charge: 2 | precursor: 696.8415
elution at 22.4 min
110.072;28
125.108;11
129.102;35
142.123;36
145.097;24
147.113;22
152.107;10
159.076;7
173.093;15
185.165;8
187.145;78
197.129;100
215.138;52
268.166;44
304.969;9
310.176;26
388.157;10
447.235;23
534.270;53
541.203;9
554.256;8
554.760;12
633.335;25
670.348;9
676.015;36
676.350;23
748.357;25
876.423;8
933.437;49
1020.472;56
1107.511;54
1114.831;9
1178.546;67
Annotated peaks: 147.113: y1 +K, 310.176: y2 +Y, 447.235: y3 +H, 534.270: y4 +S, 633.335: y5 +V, 748.357: y6 +D, 876.423: y7 +Q, 933.437: y8 +G, 1020.472: y9 +S, 1107.511: y10 +S, 554.256: y10²⁺, 1178.546: y11 +A, 215.138: b2 +LT, 129.102: y1-H2O, 197.129: b2-H2O, 268.166: b3-H2O, 187.145: a2, 145.097: int. TA-CO, 159.076: int. AS, 173.093: int. TA, 110.072: imm H
Call: LTASSGQDVSHYK - almost certain, 99%
PTMs: none
Theoretical neutral mass: 1391.6681 Da
Precursor mass error: +0.2 ppm
Intensity explained: 82%
Cleavages seen: 11 of 12
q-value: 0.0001
Order not fixed by the main ion series: L1-T2

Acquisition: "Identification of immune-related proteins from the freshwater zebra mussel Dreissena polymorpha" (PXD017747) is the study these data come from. Sample: Dreissena polymorpha. The proteins underwent trypsin digestion. Instrument | Q Exactive HF.